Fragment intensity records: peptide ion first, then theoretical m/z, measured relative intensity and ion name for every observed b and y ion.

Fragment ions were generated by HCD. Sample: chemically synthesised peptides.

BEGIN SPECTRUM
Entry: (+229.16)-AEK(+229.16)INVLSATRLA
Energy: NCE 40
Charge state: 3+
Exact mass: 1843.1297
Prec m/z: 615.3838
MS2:
203.139 : 6.0 y2
301.207 : 49.0 b1
394.258 : 33.0 b3^2
430.250 : 24.0 b2
450.800 : 22.0 b4^2
460.288 : 6.0 y4
507.821 : 100.0 b5^2
531.325 : 10.0 y5
557.355 : 54.0 b6^2
613.897 : 38.0 b7^2
618.357 : 32.0 y6
657.413 : 30.0 b8^2
692.932 : 18.0 b9^2
707.951 : 12.0 y11^2
731.441 : 37.0 y7
743.456 : 29.0 b10^2
772.472 : 12.0 y12^2
830.509 : 22.0 y8
944.552 : 29.0 y9
1057.636 : 12.0 y10
END SPECTRUM

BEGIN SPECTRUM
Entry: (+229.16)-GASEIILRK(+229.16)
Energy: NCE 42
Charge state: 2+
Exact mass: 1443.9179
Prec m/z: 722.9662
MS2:
287.192 : 27.0 b1
358.229 : 26.0 b2
376.276 : 100.0 y1
436.318 : 10.0 y5^2
445.261 : 13.0 b3
532.377 : 6.0 y2
535.332 : 6.0 b8^2
574.303 : 79.0 b4
645.461 : 5.0 y3
687.387 : 57.0 b5
758.545 : 7.0 y4
800.472 : 46.0 b6
871.629 : 11.0 y5
913.556 : 22.0 b7
1069.657 : 7.0 b8
END SPECTRUM

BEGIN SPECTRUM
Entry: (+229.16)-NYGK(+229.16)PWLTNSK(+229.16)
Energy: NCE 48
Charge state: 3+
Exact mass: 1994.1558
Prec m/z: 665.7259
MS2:
344.213 : 100.0 b1
376.276 : 52.0 y1
461.282 : 26.0 b4^2
463.308 : 38.0 y2
507.276 : 33.0 b2
564.298 : 43.0 b3
577.351 : 30.0 y3
602.848 : 8.0 b6^2
659.390 : 6.0 b7^2
678.398 : 36.0 y4
791.482 : 16.0 y5
921.556 : 6.0 b4
977.562 : 6.0 y6
1074.615 : 13.0 y7
END SPECTRUM

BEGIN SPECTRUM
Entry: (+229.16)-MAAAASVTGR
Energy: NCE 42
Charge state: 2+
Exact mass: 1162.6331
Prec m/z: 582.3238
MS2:
175.119 : 99.0 y1
232.140 : 16.0 y2
361.211 : 57.0 b1
432.257 : 46.0 y4
503.285 : 57.0 b3
519.289 : 14.0 y5
574.322 : 63.0 b4
590.326 : 16.0 y6
645.359 : 66.0 b5
661.363 : 14.0 y7
732.400 : 100.0 y8
803.437 : 52.0 y9
831.460 : 6.0 b7
END SPECTRUM

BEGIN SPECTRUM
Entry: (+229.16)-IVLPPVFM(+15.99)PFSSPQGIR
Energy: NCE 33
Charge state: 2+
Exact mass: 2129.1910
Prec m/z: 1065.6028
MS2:
175.119 : 4.2 y1
343.254 : 55.2 b1
442.323 : 100.0 b2
555.407 : 90.6 b3
570.336 : 6.2 y5
652.460 : 3.1 b4
657.368 : 4.2 y6
744.400 : 2.1 y7
788.403 : 9.4 y14^2
848.581 : 3.1 b6
891.468 : 1.0 y8
988.521 : 15.6 y9
995.649 : 2.1 b7
1135.556 : 1.0 y10
1142.684 : 1.0 b8
1282.625 : 2.1 y11
1478.746 : 3.1 y13
1575.799 : 17.7 y14
1688.883 : 2.1 y15
1787.951 : 2.1 y16
END SPECTRUM

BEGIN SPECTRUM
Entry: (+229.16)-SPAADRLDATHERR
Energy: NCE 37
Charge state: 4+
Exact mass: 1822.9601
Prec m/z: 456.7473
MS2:
166.114 : 36.2 y2^2
175.119 : 48.9 y1
299.164 : 8.5 y4^2
317.202 : 29.8 b1
331.220 : 8.5 y2
349.688 : 2.1 y5^2
385.207 : 100.0 y6^2
414.232 : 10.6 b6^2
423.553 : 2.1 y10^3
442.720 : 10.6 y7^2
455.576 : 4.3 b11^3
460.263 : 6.4 y3
485.292 : 34.0 b3
498.590 : 2.1 b12^3
499.262 : 19.2 y8^2
503.262 : 31.9 y13^3
528.288 : 63.8 b8^2
550.623 : 19.2 b13^3
563.806 : 12.8 b9^2
597.322 : 4.3 y4
614.330 : 19.2 b10^2
671.356 : 21.3 b5
682.860 : 6.4 b11^2
747.381 : 10.6 b12^2
754.390 : 6.4 y13^2
END SPECTRUM

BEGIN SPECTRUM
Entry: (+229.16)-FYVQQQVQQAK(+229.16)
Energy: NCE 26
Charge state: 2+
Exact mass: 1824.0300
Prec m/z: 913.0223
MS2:
376.276 : 100.0 y1
377.239 : 50.0 b1
540.302 : 50.0 b2
639.370 : 50.0 b3
703.430 : 50.0 y4
END SPECTRUM

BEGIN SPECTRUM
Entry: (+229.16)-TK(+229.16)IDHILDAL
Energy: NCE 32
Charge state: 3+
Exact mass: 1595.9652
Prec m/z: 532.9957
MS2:
132.102 : 15.4 y1
203.139 : 23.1 y2
318.166 : 3.8 y3
431.250 : 3.8 y4
458.797 : 100.0 b4^2
583.869 : 88.5 b6^2
640.411 : 23.1 b7^2
697.924 : 50.0 b8^2
733.443 : 15.4 b9^2
END SPECTRUM

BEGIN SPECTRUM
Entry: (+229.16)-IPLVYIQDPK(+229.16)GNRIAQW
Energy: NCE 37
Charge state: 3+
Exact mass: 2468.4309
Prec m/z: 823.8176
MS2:
205.097 : 3.0 y1
333.156 : 2.0 y2
343.254 : 85.0 b1
440.307 : 2.0 b2
553.391 : 8.0 b3
649.880 : 100.0 y9^2
652.460 : 11.0 b4
707.394 : 1.0 y10^2
771.423 : 1.0 y11^2
815.523 : 6.0 b5
827.965 : 2.0 y12^2
844.442 : 2.0 y7
909.497 : 2.0 y13^2
928.607 : 2.0 b6
959.031 : 2.0 y14^2
1064.099 : 13.0 y16^2
1171.692 : 5.0 b8
1298.753 : 3.0 y9
END SPECTRUM